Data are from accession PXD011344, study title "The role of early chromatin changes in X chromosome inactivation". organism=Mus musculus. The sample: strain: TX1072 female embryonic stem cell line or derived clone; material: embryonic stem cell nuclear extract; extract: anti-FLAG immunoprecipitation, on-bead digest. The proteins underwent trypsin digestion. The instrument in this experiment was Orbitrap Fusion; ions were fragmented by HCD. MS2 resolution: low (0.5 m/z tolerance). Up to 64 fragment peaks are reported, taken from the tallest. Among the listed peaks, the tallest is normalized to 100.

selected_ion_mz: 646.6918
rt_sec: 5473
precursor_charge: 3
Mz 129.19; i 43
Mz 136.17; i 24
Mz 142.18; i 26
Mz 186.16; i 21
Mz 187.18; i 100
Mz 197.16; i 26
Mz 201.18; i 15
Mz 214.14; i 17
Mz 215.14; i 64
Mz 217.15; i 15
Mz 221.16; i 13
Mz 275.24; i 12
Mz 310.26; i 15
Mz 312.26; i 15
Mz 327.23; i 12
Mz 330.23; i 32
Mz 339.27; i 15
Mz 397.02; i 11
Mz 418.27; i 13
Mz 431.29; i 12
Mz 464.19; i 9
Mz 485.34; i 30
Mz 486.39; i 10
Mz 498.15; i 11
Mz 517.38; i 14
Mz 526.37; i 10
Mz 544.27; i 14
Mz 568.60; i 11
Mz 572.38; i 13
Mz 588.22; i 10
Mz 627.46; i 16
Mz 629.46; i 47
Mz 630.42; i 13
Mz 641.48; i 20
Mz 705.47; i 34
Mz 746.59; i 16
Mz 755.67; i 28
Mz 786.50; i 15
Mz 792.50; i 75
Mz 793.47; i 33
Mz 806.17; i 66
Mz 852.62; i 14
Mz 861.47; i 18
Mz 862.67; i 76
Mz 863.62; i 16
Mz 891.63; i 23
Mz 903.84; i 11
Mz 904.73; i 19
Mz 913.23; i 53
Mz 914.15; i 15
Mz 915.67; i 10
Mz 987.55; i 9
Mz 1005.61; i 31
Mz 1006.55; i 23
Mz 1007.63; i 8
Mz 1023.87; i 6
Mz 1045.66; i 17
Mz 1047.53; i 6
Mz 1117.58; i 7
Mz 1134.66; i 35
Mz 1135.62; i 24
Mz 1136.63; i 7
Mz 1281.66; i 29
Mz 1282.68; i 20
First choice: ITLTDLFENVYGSPLKK - 0.99
PTMs: none; Precursor mass error: +1.3 ppm; Bonds covered: 14 of 16; Protein match: Synapse defective 1, Rho GTPase, homolog 2 (C. elegans) (Syde2, E9PUP1); Location: 387-403; Species: Mus musculus; Neutral mass: 1937.054 Da; Stretches of unproven order: P14-L15
Fragment assignments:
275.24 → y2
485.34 → y4
572.38 → y5
629.46 → y6
792.50 → y7
397.02 → y7++
891.63 → y8
1005.61 → y9
1134.66 → y10
1281.66 → y11
641.48 → y11++
755.67 → y13++
806.17 → y14++
862.67 → y15++
913.23 → y16++
215.14 → b2
544.27 → b5
1047.53 → b9
129.19 → y1-H2O
987.55 → y9-H2O
1117.58 → y10-NH3
746.59 → y13-H2O++
197.16 → b2-H2O
310.26 → b3-H2O
526.37 → b5-H2O
786.50 → b7-H2O
187.18 → a2
136.17 → imm(Y)
486.39 → y4 iso1
630.42 → y6 iso1
793.47 → y7 iso1
1006.55 → y9 iso1
1135.62 → y10 iso1
1282.68 → y11 iso1